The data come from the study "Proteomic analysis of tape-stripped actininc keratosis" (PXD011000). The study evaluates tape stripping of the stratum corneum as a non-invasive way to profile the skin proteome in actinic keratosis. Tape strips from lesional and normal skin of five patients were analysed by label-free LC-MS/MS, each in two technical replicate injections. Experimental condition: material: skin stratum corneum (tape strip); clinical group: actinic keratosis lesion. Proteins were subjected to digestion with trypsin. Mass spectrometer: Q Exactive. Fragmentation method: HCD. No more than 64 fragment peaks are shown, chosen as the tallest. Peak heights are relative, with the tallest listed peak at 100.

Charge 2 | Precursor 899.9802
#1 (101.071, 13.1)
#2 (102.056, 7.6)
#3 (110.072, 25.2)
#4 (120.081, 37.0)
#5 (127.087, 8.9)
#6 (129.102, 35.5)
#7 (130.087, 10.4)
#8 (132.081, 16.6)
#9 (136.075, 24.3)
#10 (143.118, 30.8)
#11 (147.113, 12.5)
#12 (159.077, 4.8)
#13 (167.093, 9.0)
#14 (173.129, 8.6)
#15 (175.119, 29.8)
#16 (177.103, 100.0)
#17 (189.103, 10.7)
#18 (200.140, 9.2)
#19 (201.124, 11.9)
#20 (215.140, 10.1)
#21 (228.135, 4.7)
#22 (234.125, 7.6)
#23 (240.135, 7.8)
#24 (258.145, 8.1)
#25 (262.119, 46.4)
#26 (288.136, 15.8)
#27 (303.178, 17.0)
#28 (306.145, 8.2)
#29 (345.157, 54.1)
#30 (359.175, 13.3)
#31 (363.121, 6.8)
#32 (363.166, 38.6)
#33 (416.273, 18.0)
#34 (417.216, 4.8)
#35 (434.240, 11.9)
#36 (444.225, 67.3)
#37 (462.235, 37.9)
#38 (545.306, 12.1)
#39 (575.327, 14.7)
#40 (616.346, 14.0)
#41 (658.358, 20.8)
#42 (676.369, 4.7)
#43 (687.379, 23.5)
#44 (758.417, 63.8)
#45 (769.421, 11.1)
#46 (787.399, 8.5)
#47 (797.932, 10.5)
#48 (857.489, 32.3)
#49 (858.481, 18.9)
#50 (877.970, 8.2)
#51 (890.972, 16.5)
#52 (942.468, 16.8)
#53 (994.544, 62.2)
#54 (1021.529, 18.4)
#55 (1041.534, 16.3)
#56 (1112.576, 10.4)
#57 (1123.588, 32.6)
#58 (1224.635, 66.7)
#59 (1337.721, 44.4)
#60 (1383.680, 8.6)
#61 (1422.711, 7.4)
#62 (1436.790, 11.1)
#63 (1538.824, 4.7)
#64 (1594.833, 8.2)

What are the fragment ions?
175.119 [y1 +R], 303.178 [y3 +GA], 545.306 [y5 +EL], 616.346 [y6 +A], 687.379 [y7 +A], 758.417 [y8 +A], 857.489 [y9 +V], 994.544 [y10 +H], 1123.588 [y11 +E], 1224.635 [y12 +T], 1337.721 [y13 +L], 1436.790 [y14 +V], 769.421 [y15++ +T], 797.932 [y16++ +G], 262.119 [b2 +(+57.02)-FG], 363.166 [b3 +T], 462.235 [b4 +V], 676.369 [b6 +LT], 942.468 [b8 +EH], 1041.534 [b9 +V], 1112.576 [b10 +A], 1383.680 [b13 +AAE], 345.157 [b3-H2O], 444.225 [b4-H2O], 658.358 [b6-H2O], 787.399 [b7-H2O], 177.103 [a1], 234.125 [a2], 434.240 [a4], 890.972 [precursor-H2O++], 159.077 [int GT], 173.129 [int TV-CO], 201.124 [int TV], 215.140 [int LT], 240.135 [int GTV-H2O], 258.145 [int GTV], 102.056 [immonium E], 110.072 [immonium H], 120.081 [immonium F]

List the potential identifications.
1. (+57.02)-FGTVLTEHVAAAELGAR [high]